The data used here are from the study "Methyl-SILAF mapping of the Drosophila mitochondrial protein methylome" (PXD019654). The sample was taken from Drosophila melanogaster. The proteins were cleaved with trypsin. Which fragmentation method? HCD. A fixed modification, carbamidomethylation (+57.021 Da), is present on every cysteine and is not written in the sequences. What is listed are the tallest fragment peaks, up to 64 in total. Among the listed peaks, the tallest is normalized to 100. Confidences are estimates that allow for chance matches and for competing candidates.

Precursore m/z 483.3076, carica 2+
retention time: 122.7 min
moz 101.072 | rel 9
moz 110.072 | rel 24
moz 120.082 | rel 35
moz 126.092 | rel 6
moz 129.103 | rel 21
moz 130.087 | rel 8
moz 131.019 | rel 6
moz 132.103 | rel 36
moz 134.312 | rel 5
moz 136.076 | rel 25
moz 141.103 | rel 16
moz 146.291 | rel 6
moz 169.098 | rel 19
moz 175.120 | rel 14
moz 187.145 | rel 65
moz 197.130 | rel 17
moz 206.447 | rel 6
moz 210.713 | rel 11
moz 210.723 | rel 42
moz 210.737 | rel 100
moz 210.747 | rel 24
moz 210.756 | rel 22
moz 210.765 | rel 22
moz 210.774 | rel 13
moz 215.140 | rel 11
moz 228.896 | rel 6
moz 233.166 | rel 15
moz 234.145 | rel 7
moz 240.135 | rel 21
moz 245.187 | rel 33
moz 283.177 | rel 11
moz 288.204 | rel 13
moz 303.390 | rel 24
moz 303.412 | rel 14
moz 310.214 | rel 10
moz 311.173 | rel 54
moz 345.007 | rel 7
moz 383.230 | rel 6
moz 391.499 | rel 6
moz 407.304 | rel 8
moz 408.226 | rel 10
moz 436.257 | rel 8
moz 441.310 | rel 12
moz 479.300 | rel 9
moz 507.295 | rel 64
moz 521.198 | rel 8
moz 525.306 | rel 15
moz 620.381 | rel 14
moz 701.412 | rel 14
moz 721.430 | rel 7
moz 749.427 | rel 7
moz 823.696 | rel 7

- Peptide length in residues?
  Peptide length = 10 residues.

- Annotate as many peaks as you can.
  y1 = 132.103; a2 = 187.145; b2-18 = 197.130; b2 = 215.140; int(PAA) = 240.135; y2 = 245.187; int(PVL) = 310.214; int(PAAA) = 311.173; b4 = 383.230; int(PAAAP) = 408.226; b5-18 = 436.257; y4 = 441.310; b6-18 = 507.295; b6 = 525.306; b8 = 721.430

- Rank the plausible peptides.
  TLPAAAPVLL, almost certain

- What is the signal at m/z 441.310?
  m/z 441.310: y4, the last 4 residues (PVLL), charge 1+.

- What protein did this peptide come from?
  IP20569p (CG14096-RA, B3DMW1), residues 118 to 127; number of other genes with the same peptide: 1.

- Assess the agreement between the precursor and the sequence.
  The deviation from the calculated m/z of 483.3051 is +5.1 ppm.

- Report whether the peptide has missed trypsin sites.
  No missed sites.